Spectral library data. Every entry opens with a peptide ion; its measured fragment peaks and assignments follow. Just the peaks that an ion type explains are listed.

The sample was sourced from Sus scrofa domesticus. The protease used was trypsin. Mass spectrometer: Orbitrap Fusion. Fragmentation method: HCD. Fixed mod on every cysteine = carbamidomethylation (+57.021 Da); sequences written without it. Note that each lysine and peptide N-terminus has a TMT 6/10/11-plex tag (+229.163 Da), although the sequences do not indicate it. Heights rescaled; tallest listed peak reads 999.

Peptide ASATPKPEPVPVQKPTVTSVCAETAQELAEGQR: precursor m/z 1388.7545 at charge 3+
(175.119, 200) "y1"
(227.103, 57) "internal-PE"
(230.170, 999) "whole tag"
(273.212, 89) "a1"
(301.207, 155) "b1"
(360.199, 322) "y3"
(388.239, 182) "b2"
(431.280, 104) "a3"
(455.319, 108) "internal-PK"
(459.277, 365) "b3"
(507.822, 168) "b6²⁺"
(532.329, 169) "a4"
(560.277, 94) "y5"
(560.324, 620) "b4"
(620.868, 306) "b8²⁺"
(669.395, 100) "b9²⁺"
(673.362, 146) "y6"
(681.413, 58) "internal-PKPE"
(682.442, 123) "internal-PVQK"
(718.930, 270) "b10²⁺"
(877.530, 75) "internal-PKPEPV"
(881.016, 75) "b13²⁺"
(881.518, 116) "b13²⁺ M+1"
(1001.504, 100) "y9"
(1014.634, 376) "b6"
(1059.646, 407) "b14²⁺"
(1102.538, 79) "y10"
(1208.226, 71) "b17²⁺"
(1240.726, 74) "b8"
(1364.709, 240) "y23²⁺"
(1383.077, 99) "p-NH3³⁺"
(1436.840, 63) "b10"
Conf.: 0.99